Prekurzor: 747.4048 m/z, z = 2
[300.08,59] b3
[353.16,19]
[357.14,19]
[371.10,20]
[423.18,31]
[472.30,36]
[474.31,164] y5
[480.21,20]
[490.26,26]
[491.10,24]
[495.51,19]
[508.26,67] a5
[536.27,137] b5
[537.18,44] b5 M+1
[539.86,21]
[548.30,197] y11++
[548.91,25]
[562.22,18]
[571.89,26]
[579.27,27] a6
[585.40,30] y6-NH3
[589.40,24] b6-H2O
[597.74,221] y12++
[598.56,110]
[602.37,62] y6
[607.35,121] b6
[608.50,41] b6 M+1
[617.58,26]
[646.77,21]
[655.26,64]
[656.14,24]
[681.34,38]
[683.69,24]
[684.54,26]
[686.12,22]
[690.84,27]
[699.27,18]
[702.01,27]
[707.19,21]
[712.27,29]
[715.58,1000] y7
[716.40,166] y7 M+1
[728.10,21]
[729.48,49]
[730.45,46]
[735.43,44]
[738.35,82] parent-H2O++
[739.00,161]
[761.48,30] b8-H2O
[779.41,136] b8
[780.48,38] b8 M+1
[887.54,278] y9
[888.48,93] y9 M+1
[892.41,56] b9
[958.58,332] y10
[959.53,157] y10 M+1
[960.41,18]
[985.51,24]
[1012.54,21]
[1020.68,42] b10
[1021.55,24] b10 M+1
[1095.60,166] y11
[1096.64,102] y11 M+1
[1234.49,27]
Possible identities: {"ALDVHAGDLKGNGAR": 0.99}
Chemical formula: C62H104N22O21
Monoisotopic mass: 1492.7746 Da
Mass error: +13.7 ppm
Cleavages seen: 7 of 14
Order taken from the database: A1-D3, G7-D8, G11-R15

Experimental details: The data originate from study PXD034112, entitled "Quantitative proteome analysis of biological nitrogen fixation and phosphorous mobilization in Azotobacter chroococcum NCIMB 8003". Sample conditions: organism: Azotobacter chroococcum; strain: NCIMB 8003; material: cells. Digestion enzyme: trypsin. The fragmentation method was CID, and the measurements were made on Orbitrap Fusion. Fragment tolerance: 0.5 m/z.